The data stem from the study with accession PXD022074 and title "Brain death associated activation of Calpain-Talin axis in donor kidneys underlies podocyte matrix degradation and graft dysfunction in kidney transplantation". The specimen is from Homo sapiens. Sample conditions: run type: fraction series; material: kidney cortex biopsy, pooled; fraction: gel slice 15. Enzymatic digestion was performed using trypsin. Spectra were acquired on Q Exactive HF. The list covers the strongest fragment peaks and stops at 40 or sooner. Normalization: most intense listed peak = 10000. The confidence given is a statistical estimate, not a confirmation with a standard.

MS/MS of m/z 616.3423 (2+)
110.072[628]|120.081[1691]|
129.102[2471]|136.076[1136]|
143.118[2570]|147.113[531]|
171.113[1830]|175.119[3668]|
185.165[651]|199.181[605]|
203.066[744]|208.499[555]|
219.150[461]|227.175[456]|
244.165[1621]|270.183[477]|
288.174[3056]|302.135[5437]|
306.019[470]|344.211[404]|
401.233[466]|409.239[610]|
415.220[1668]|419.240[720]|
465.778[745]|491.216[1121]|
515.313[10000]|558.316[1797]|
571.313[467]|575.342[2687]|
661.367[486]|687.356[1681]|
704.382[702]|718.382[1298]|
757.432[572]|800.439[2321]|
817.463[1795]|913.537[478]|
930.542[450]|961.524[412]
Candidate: SDVLLEPFRR
Posterior probability: 0.99
PTMs: none
Chemical formula: C55H90N16O16
Precursor error: -1.6 ppm
Backbone bonds with an ion: 6 of 9
Source protein: Alpha-methylacyl-CoA racemase (AMACR, Q9UHK6)
Protein's organism: Homo sapiens
Precursor neutral mass: 1230.670 Da
Stretches of unproven order: S1-D2, P7-R9
Labelled peaks: {"imm F": 120.081, "y(1)": 175.119, "int LL-28": 199.181, "b(2)": 203.066, "int LL": 227.175, "b(3)": 302.135, "int PFR": 401.233, "y(6)^2": 409.239, "b(4)": 415.220, "y(7)^2": 465.778, "y(8)^2": 515.313, "y(4)-17": 558.316, "y(4)": 575.342, "y(5)-17": 687.356, "y(5)": 704.382, "y(6)-17": 800.439, "y(6)": 817.463, "y(7)-17": 913.537, "y(7)": 930.542}